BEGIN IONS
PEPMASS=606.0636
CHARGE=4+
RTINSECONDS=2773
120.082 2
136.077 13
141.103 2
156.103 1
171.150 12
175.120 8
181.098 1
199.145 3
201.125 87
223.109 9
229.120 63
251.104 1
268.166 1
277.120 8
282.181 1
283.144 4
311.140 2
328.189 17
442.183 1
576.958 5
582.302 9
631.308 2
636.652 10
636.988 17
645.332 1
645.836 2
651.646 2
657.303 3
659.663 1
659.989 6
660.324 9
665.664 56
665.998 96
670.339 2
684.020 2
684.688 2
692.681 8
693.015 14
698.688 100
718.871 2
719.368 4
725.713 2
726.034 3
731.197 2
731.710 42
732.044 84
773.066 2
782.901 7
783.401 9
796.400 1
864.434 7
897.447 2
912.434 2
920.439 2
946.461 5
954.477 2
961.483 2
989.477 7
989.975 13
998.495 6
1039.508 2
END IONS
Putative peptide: DLVVSYYQFHRSLRTMSYR - 90%
Molecular formula: C109H165N31O30S | Theoretical neutral mass: 2420.2059 Da | Mass error: +8.0 ppm | Share of listed intensity explained: 86% | Bonds covered: 7 of 18 | Organism: Homo sapiens | Measured neutral mass: 2420.225 Da | Order taken from the database: D1-L2, Y7-R14, T15-Y18
Fragment annotation: 698.69 -> y16 3+; 666.00 -> y15 3+ iso1; 201.13 -> a2; 732.04 -> y17 3+ iso1; 229.12 -> b2; 665.66 -> y15 3+; 731.71 -> y17 3+; 636.99 -> y14 3+ iso1; 328.19 -> b3; 136.08 -> Imm-Y; 989.98 -> y15-NH3 2+ iso1; 171.15 -> int VV-CO; 636.65 -> y14 3+; 582.30 -> y13 3+; 223.11 -> int SY-CO; 783.40 -> y12-NH3 2+ iso1; 175.12 -> y1; 864.43 -> y13-NH3 2+; 989.48 -> y15-NH3 2+; 782.90 -> y12-NH3 2+; 199.15 -> int VV; 657.30 -> y5; 718.87 -> y11-NH3 2+; 120.08 -> Imm-F; 954.48 -> y14 2+; 796.40 -> b13-NH3 2+; 645.33 -> y10-NH3 2+; 251.10 -> int SY

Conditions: The origin of the sample is Homo sapiens. The digest was prepared with trypsin. Spectra were acquired by HCD fragmentation.